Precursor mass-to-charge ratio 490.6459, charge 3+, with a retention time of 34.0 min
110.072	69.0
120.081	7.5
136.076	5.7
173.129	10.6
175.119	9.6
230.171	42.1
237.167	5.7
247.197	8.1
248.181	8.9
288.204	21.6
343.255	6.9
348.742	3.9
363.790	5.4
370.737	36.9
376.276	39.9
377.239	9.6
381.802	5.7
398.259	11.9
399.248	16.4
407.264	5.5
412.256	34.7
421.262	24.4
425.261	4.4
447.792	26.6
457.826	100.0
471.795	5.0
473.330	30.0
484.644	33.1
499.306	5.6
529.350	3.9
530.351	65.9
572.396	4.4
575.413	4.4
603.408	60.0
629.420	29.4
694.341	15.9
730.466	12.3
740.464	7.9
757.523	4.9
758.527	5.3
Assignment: (tmt)-FIIHTVGPK(tmt) (0.99)
Molecular formula: C65[13C]8H118N14[15N]2O15
Theoretical neutral mass: 1468.9172 Da
Error: -0.9 ppm
Explained intensity: 65%
Bonds covered: 7 of 8
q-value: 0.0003
Protein: Ganglioside-induced differentiation-associated protein 2 (Gdap2, Q9DBL2)
Position in protein: 124-132
Organism: Mus musculus
Annotation: H immonium = 110.07, y3 = 530.35, b3 = 603.41, whole tag = 230.17, y1 = 376.28, b4(2+) = 370.74, b5-H2O(2+) = 412.26, precursor-H2O(3+) = 484.64, y2 = 473.33, y4 = 629.42, b5(2+) = 421.26, y5 = 730.47, b1 = 377.24, b4 = 740.46, F immonium = 120.08, y2(2+) = 237.17, b7(2+) = 499.31, a3 = 575.41, y6-H2O(2+) = 425.26

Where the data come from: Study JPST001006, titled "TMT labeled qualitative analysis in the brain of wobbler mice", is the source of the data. The sample analysed here came from Mus musculus. Conditions of this sample: material: brain; tmt mix: wobbler and wild type; fraction: 12. Peptides were produced with trypsin as the protease. Instrument used: Q Exactive.